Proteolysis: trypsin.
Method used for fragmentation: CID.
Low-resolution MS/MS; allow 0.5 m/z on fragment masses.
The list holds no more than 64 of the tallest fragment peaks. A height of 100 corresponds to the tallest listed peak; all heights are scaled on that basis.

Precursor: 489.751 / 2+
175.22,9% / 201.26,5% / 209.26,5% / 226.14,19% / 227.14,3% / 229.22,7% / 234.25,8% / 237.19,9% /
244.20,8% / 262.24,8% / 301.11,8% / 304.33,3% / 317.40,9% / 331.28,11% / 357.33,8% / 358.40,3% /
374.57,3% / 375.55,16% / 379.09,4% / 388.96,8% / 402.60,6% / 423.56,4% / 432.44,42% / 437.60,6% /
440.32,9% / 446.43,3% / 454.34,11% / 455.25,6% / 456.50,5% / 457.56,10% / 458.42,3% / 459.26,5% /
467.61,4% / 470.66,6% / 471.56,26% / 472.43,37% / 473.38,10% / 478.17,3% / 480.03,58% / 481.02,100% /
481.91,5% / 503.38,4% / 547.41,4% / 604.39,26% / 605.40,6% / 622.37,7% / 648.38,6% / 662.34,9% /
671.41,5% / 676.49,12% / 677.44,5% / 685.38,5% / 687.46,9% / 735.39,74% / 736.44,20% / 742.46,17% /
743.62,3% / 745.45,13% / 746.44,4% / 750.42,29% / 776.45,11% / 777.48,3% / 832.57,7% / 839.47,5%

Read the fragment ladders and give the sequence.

For the precursor at m/z 489.751 in charge state 2+, the neutral mass is 977.487 Da.

The y series goes from the C-terminus, and its starting value is water plus a proton (19.018):
y2 234.25: +215.23 = tentatively K/Q + S, or N + T, order unknown
y3 331.28: +97.03 = P
y4 459.26: +127.98 = K/Q
y5 622.37: +163.11 = Y
y6 750.42: +128.05 = K/Q
What remains between the final y ion and the whole peptide (MH+)? 228.07 = tentatively D + L/I, or E + V, or M + P, or N + N, order unknown

b ladder, read from the N-terminal end, beginning with a proton (1.007):
b2 229.22: +228.21 = tentatively D + L/I, or E + V, or M + P, or N + N, order unknown
b3 357.33: +128.11 = K/Q
b5 648.38: +291.05 = tentatively K/Q + Y, order unknown
b6 745.45: +97.07 = P
b7 832.57: +87.12 = S
From the end of the b ladder to the whole peptide (MH+, less water): 127.91 = K/Q

So far the sequence reads [gap 228.21](K/Q)Y(K/Q)PS(K/Q), with masses in place of the unread parts.

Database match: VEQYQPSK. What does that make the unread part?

228.21 = VE (calculated 228.111)
Whole peptide: calculated 977.482 Da, measured 977.487.

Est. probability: 0.95
Ions assigned:
- precursor-H2O++, 481.02
- y6, 750.42
- y5-H2O, 604.39
- b6, 745.45
- y3, 331.28
- y7++, 440.32
- y2, 234.25
- b3, 357.33
- y5, 622.37
- b2, 229.22
- b7, 832.57
- b5, 648.38
- y4, 459.26
- a2, 201.26
- b4-NH3, 503.38
- b6 13C, 746.44